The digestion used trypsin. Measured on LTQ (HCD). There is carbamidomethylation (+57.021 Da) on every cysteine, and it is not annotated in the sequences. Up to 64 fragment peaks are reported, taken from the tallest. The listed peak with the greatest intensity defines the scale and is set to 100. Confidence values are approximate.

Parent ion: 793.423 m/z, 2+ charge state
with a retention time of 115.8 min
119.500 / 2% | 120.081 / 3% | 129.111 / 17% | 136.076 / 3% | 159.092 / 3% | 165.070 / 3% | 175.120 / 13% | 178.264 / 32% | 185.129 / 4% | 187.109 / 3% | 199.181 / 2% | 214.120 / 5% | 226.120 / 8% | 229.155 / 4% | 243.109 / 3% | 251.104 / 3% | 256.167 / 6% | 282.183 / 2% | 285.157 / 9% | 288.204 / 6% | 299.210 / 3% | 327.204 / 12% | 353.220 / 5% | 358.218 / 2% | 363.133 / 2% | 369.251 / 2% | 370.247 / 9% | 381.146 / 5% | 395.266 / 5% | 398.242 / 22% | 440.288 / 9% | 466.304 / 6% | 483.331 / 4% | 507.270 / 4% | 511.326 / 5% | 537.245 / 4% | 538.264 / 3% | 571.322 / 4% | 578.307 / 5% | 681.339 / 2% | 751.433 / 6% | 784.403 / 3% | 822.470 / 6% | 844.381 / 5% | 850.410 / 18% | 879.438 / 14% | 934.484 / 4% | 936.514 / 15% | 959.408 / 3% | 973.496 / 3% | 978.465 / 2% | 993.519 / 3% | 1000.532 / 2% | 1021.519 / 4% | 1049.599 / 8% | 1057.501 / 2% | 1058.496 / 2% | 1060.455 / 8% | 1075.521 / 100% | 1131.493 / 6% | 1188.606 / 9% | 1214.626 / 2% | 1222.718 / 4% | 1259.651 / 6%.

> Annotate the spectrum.
- y1+, 175.120
- y8+, 850.410
- y9+, 978.465
- y10+, 1075.521
- y10++, 538.264
- y11+, 1188.606
- y12+, 1259.651
- b2+, 185.129
- b3+, 256.167
- b4+, 327.204
- b5+, 398.242
- b6+, 511.326
- y10-NH3+, 1058.496
- a4+, 299.210
- a5+, 370.247
- a6+, 483.331
- int(AAA), 214.120
- int(PQ), 226.120
- int(ALP), 282.183
- int(AAAA), 285.157
- int(AALP), 353.220
- imm F, 120.081

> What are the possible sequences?
#1 LAAAALPQPGTAFSDR	very strong, 99%
Apparently also in the isolation window: DVNQATDGFFASCR [z=2] - y7+ 844.381, y8+ 959.408, y9+ 1060.455, y10+ 1131.493